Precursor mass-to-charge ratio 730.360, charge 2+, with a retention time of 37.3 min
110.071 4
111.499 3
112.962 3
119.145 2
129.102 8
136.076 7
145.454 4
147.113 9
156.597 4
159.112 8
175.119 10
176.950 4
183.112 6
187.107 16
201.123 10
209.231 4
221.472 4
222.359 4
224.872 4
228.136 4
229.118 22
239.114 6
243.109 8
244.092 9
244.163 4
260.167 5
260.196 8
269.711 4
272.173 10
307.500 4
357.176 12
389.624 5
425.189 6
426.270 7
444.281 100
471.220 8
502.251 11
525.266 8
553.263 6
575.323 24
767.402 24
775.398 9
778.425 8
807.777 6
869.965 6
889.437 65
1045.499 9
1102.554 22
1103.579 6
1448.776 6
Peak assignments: 444.28 (y4) | 889.44 (y8) | 575.32 (y5) | 1102.55 (y10) | 229.12 (b2) | 357.18 (b3) | 201.12 (a2) | 775.40 (y7) | 244.09 (int. DQ) | 147.11 (y1) | 129.10 (y1-H2O) | 471.22 (b4) | 260.20 (y2) | 243.11 (int. QN) | 426.27 (y4-H2O) | 553.26 (b5-NH3)
Best candidate: LDQNVNEAMPSLK isolated at M+1 (fairly high)
Modifications: none
Molecular formula: C61H103N17O22S
Theoretical neutral mass: 1457.7184 Da
Explained intensity: 60%
Bonds covered: 9 of 12
Source protein: Keratinocyte-associated transmembrane protein 2 (KCT2, Q8NC54)

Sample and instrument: organism=Homo sapiens. Proteolysis was carried out with trypsin. Which fragmentation method? HCD.